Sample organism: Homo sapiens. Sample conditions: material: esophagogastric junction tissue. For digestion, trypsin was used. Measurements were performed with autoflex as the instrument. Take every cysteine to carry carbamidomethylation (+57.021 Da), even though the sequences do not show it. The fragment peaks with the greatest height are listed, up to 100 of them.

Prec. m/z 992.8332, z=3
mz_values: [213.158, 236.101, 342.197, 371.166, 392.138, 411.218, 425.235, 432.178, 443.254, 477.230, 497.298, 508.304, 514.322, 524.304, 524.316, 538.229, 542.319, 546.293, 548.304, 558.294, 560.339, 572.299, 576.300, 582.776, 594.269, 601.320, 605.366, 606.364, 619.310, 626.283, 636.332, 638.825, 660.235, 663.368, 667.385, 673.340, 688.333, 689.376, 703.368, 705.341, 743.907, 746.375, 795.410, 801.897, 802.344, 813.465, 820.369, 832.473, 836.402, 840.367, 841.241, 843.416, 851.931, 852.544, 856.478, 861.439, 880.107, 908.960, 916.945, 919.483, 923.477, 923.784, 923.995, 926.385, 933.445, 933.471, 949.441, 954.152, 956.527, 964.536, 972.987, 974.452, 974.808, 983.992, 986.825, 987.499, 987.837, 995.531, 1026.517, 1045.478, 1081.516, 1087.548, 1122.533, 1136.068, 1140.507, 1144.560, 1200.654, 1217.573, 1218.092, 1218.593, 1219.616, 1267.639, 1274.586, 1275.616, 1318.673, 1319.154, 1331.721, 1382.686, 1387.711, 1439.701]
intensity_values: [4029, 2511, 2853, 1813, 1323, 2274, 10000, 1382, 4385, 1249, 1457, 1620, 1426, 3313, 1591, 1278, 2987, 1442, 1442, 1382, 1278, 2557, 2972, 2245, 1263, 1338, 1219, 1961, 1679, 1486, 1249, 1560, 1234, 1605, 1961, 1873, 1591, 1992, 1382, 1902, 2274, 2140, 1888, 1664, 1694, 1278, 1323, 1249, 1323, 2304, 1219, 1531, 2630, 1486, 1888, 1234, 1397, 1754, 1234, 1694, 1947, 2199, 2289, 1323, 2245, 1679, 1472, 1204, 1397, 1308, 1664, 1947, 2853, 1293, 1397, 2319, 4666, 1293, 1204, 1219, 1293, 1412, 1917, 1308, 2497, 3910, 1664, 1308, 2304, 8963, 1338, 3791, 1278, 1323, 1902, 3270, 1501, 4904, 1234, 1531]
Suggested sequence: VLETVFDEVIMVDVLDSGDSAHLTLMK
Conf.: fairly high
Monoisotopic mass: 2975.4872 Da
Matched intensity: 29%
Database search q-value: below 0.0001
Precursor neutral mass: 2975.478 Da
Order not fixed by the main ion series: V1-L2, D7-E8, I10-V14, D16-S20, A21-H22, L23-K27
Annotated peaks: 213.158 is b2, 342.197 is b3, 425.235 is b4-H2O, 443.254 is b4, 477.230 is internal-ETVF, 514.322 is a5, 524.304 is b5-H2O, 542.319 is b5, 605.366 is y5, 689.376 is b6, 813.465 is y7, 933.445 is b8, 972.987 is y18²⁺, 986.825 is prec-H2O³⁺, 1136.068 is y21-NH3²⁺, 1144.560 is y21²⁺, 1218.092 is y22²⁺, 1267.639 is y23²⁺, 1274.586 is y12, 1382.686 is y25²⁺, 1387.711 is y13